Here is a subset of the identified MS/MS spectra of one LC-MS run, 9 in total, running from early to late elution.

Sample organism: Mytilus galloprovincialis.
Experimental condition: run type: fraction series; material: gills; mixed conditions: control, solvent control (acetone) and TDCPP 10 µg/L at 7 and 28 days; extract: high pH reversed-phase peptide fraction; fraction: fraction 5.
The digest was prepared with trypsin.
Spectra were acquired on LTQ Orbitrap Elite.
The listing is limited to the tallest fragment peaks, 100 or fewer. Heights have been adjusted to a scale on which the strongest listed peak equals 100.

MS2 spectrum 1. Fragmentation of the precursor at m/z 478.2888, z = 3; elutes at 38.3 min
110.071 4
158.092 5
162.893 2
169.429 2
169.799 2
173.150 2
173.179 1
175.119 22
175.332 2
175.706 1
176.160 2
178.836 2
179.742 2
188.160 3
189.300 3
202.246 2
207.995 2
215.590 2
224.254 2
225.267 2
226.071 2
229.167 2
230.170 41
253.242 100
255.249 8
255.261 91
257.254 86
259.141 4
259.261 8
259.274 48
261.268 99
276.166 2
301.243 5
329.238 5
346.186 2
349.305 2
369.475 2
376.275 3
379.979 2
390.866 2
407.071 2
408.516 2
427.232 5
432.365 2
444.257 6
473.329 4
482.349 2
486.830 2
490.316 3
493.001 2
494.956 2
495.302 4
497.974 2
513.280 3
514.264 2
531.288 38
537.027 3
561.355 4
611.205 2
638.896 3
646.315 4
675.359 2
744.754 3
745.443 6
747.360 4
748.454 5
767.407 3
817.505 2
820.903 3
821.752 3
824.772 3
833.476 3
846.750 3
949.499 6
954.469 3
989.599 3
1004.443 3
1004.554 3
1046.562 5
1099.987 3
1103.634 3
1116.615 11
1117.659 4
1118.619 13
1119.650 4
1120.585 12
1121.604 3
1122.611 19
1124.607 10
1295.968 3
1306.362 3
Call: (tmt)-VK(tmt)TDSPATR (0.90)
Elemental formula: C56[13C]8H111N15[15N]2O19
Protein: NADH-ubiquinone oxidoreductase 75 kDa subunit, mitochondrial (MGAL_10B061494, A0A8B6H6W6)
Measured neutral mass: 1431.845 Da
What each peak is:
y1-NH3 158.09
y1 175.12
cleaved tag 230.17
y2-NH3 259.14
y2 276.17
a1 301.24
b1 329.24
y4-NH3 427.23
y4 444.26
b5^2 495.30
y5-H2O 513.28
y5-NH3 514.26
y5 531.29
y6 646.32
y7 747.36
b5 989.60

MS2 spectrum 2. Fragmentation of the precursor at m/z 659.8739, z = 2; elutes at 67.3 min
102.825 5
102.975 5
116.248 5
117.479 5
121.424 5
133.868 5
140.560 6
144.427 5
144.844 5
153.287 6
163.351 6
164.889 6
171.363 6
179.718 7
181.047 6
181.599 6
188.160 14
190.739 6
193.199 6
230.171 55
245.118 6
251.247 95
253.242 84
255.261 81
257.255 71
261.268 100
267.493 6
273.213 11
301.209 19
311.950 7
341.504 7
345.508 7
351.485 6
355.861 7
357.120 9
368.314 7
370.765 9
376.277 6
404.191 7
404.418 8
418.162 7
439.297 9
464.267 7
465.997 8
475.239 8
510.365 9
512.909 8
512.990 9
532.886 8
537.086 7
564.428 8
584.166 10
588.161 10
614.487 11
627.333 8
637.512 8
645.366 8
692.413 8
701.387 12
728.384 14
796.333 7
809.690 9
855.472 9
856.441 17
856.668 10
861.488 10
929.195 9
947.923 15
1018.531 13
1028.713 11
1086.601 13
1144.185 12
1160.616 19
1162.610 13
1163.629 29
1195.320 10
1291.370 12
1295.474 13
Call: (tmt)-AYYTQSK(tmt) (0.90)
Elemental formula: C55[13C]8H97N11[15N]2O17
Protein: WW domain-containing oxidoreductase (MGAL_10B046487, A0A8B6H8S3)
Measured neutral mass: 1317.733 Da
What each peak is:
cleaved tag 230.17
a1 273.21
b1 301.21
y1 376.28
b2 464.27
b3 627.33
y4 692.41
b4 728.38
y5 855.47
b5 856.44
y6 1018.53

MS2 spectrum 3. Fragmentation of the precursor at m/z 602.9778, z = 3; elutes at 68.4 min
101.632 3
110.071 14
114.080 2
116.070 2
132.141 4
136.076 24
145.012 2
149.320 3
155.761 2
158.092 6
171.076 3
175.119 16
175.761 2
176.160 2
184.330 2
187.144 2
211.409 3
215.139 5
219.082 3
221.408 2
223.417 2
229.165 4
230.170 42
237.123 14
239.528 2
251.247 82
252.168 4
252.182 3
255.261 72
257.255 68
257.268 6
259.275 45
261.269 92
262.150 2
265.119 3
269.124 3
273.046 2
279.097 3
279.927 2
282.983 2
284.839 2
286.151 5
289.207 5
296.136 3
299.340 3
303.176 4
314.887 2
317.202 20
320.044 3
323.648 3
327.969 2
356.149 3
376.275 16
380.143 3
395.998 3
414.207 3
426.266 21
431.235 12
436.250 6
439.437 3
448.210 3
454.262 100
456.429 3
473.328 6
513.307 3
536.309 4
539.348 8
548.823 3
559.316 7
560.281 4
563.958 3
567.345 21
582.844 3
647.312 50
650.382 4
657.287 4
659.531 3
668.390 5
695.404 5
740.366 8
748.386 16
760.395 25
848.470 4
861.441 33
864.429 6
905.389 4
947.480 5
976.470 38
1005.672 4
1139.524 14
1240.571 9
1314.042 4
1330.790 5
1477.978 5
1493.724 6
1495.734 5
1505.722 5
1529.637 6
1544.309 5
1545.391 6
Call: (tmt)-SHITYDTLSEQQR (0.99)
Elemental formula: C74[13C]4H124N21[15N]O27
Protein: Kinesin-like protein (MGAL_10B032452, A0A8B6EJE5)
Measured neutral mass: 1805.912 Da
What each peak is:
imm. H 110.07
imm. Y 136.08
y1-NH3 158.09
y1 175.12
cleaved tag 230.17
y2-NH3 286.15
a1 289.21
y2 303.18
b1 317.20
internal TYD 380.14
y3-NH3 414.21
a2 426.27
y3 431.24
b2-H2O 436.25
b2 454.26
a3 539.35
y4 560.28
b3 567.35
y5 647.31
b4-H2O 650.38
b4 668.39
y6 760.40
y7 861.44
y8 976.47
y9 1139.52
y10 1240.57

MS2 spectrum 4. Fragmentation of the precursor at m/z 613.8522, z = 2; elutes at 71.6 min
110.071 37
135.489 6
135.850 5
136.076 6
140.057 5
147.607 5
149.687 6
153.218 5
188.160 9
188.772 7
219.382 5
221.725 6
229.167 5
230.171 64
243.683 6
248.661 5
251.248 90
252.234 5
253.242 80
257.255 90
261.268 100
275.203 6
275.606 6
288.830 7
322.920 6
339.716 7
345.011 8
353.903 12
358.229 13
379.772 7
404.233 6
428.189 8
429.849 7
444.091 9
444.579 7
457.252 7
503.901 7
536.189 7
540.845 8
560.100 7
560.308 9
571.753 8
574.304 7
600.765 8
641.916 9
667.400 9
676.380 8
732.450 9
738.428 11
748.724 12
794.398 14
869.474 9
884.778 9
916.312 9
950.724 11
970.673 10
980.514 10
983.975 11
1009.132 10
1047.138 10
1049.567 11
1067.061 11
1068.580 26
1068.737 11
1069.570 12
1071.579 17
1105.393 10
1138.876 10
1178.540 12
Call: (tmt)-QMAYAGK(tmt) (0.90)
Elemental formula: C49[13C]8H93N11[15N]2O14S
Protein: Uncharacterized protein (MGAL_10B071818, A0A8B6D982)
Measured neutral mass: 1225.690 Da
What each peak is:
imm. Y 136.08
cleaved tag 230.17
b1 358.23
b3 560.31
y4 667.40
y5 738.43
b5 794.40
y6 869.47

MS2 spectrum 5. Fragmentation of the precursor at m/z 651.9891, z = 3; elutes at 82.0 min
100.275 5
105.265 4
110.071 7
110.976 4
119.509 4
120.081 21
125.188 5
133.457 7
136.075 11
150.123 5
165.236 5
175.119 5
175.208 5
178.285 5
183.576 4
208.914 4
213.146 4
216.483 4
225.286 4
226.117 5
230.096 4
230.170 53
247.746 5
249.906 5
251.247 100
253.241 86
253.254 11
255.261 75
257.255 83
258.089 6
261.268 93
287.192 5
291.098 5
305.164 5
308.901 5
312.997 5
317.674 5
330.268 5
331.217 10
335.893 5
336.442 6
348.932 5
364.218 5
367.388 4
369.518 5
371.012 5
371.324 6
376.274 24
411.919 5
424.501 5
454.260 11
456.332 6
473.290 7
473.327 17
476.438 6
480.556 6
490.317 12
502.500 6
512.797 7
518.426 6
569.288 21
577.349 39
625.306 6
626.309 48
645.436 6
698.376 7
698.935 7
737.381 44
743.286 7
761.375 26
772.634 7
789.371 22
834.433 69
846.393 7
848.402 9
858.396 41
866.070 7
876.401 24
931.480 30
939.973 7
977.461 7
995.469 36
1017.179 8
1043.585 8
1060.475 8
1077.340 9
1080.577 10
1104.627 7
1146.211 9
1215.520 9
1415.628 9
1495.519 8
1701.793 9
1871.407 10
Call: (tmt)-SHDGYSFPPC(cam)SNK(tmt) (0.99)
Elemental formula: C80[13C]8H130N20[15N]2O26S
Protein: Arginine kinase (MGAL_10B039074, A0A8B6G3L2)
Measured neutral mass: 1952.945 Da
What each peak is:
imm. H 110.07
imm. F 120.08
imm. Y 136.08
cleaved tag 230.17
y1 376.27
b2 454.26
y2-NH3 473.29
y2 490.32
b3 569.29
y3 577.35
b4 626.31
y4 737.38
a5 761.38
b5 789.37
y5 834.43
a6 848.40
b6-H2O 858.40
b6 876.40
y6 931.48

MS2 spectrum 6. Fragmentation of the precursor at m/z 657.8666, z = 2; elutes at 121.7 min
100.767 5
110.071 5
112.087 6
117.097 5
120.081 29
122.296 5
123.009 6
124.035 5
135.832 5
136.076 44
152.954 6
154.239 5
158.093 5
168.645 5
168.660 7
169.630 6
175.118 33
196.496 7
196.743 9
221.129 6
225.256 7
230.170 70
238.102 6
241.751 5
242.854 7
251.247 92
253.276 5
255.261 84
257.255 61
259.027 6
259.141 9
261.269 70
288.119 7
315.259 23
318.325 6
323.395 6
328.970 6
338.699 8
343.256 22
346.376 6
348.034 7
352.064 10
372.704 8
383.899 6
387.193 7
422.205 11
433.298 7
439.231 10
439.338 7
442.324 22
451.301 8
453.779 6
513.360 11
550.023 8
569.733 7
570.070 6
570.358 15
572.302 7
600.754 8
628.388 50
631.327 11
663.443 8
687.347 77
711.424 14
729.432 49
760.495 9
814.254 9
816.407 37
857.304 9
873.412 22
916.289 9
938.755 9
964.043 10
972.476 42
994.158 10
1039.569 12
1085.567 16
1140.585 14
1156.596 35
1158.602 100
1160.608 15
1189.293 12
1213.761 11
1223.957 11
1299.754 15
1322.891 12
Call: (tmt)-IVADTFYTR (0.99)
Elemental formula: C58[13C]4H96N13[15N]O17
Protein: Sperm microtubule inner protein 1 C-terminal domain-containing protein (MGAL_10B024071, A0A8B6G6D6)
Measured neutral mass: 1313.719 Da
What each peak is:
imm. R-NH3 112.09
imm. F 120.08
imm. Y 136.08
y1-NH3 158.09
y1 175.12
cleaved tag 230.17
y2-NH3 259.14
internal ADT 288.12
a1 315.26
b1 343.26
y3-NH3 422.21
y3 439.23
b2 442.32
b3 513.36
b4 628.39
y5 687.35
b5-H2O 711.42
b5 729.43
y7 873.41
y8 972.48
b7 1039.57

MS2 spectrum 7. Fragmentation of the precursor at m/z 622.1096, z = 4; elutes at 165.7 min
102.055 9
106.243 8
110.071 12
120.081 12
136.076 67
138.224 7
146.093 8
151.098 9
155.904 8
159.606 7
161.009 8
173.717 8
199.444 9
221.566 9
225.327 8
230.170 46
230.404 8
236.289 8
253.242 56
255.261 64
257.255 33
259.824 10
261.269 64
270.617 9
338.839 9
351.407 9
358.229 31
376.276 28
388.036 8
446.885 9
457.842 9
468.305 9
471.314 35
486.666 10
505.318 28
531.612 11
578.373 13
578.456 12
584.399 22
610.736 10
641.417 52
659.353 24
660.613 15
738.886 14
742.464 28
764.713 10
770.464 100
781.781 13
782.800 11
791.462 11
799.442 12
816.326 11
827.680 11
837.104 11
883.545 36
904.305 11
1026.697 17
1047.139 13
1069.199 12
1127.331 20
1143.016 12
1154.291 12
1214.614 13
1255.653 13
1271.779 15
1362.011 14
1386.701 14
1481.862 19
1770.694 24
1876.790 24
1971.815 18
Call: (tmt)-QLLGELYGDK(tmt)EYLEK(tmt) (0.99)
Elemental formula: C106[13C]12H188N21[15N]3O33
Protein: Outer dynein arm-docking complex subunit 4 (MGAL_10B020476, A0A8B6DRX3)
Measured neutral mass: 2484.409 Da
What each peak is:
imm. E 102.06
imm. Y 136.08
cleaved tag 230.17
b1 358.23
y1 376.28
b2 471.31
y2 505.32
b3 584.40
b4 641.42
internal GDK(tmt)E 659.35
a5 742.46
b5 770.46
b6 883.55

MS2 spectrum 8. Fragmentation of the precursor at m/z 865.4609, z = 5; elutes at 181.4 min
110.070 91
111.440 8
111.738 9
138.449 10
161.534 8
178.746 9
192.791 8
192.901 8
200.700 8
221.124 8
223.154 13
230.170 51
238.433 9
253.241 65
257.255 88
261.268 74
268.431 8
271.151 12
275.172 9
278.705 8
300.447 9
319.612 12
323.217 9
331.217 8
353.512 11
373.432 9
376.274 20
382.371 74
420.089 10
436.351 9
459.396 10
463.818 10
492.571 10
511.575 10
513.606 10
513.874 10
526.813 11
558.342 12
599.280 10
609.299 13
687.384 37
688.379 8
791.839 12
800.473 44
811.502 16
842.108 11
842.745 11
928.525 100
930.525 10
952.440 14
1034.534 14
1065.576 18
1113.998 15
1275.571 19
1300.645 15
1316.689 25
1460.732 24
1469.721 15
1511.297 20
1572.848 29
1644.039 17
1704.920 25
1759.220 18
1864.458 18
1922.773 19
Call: (tmt)-TINELQHHIDVDFTK(tmt)DEIQDWYK(tmt)DFEK(tmt) (0.90)
Elemental formula: C186[13C]16H304N42[15N]4O58
Protein: Neurocalcin delta (MGAL_10B050608, A0A8B6G7I8)
Measured neutral mass: 4322.268 Da
What each peak is:
imm. H 110.07
cleaved tag 230.17
b1 331.22
y1 376.27
b3 558.34
b4 687.38
b5 800.47
b6 928.53
b7 1065.58

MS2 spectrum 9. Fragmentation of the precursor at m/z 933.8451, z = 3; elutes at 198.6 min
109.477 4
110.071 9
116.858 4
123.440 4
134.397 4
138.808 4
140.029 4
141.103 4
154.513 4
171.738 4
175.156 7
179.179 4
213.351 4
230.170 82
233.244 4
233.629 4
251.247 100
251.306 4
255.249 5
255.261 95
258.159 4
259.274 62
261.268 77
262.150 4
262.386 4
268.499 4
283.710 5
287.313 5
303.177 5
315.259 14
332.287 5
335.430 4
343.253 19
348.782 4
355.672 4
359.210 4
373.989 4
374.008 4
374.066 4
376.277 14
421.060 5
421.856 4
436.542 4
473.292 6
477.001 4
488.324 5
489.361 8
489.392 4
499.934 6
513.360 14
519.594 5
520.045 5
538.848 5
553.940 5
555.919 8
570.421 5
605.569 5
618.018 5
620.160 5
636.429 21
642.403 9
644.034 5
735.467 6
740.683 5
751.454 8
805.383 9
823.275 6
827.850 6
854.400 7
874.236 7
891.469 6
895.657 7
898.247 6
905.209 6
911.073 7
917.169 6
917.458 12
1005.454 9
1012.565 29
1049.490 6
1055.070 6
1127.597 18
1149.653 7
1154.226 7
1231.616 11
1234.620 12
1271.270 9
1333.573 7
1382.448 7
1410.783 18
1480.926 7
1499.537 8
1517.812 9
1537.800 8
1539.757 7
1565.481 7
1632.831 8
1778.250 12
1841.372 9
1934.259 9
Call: (tmt)-LVAEC(cam)DK(tmt)DGLLDFNDFLK(tmt) (0.99)
Elemental formula: C118[13C]12H206N25[15N]3O37S
Protein: Centrin-1 (MGAL_10B019251, A0A8B6H194)
Measured neutral mass: 2798.513 Da
What each peak is:
cleaved tag 230.17
a1 315.26
b1 343.25
y1 376.28
y2 489.36
b3 513.36
y3 636.43
b4 642.40
y4 751.45
b6 917.46
y6 1012.57
y7 1127.60
y10 1410.78